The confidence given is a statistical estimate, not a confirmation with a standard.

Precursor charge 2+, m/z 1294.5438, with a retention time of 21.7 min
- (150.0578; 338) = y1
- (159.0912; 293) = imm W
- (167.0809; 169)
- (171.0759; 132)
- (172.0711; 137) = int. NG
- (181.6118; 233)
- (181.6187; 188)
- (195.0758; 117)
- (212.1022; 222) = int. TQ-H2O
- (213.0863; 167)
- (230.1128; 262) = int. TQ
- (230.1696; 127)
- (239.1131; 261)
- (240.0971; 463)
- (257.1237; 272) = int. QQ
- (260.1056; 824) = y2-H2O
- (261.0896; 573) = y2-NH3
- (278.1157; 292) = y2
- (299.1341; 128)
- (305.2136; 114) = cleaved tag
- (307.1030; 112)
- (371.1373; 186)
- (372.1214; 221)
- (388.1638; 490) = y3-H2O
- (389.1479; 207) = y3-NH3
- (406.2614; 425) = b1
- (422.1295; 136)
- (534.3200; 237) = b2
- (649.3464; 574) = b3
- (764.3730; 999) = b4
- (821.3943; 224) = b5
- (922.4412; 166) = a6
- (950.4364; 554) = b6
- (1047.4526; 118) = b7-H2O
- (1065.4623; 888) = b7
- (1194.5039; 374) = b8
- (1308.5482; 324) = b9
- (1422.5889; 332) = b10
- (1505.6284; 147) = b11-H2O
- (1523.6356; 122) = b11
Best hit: [TMTpro]-TQDDGEDENNTWNGNSTQQM - very high
Formula: C96[13C]7H155N29[15N]2O45S
Calculated monoisotopic mass: 2587.0690 Da
Precursor mass error: +1.6 ppm
Matched intensity: 78%
Backbone bonds with an ion: 13 of 19
Source protein: UBX domain-containing protein 4 (UBXN4, Q92575)
Position in protein: 489-508
Organism: Homo sapiens
Order taken from the database: W12-Q18

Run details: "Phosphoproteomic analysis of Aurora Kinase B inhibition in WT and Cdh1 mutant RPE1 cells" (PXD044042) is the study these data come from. This sample is of Homo sapiens origin. Sample details: strain: RPE1; material: cells; tmt mix: wild type and Cdh1 mutant, barasertib and untreated. Digestion was done with trypsin. Instrument and fragmentation method: Orbitrap Eclipse, HCD.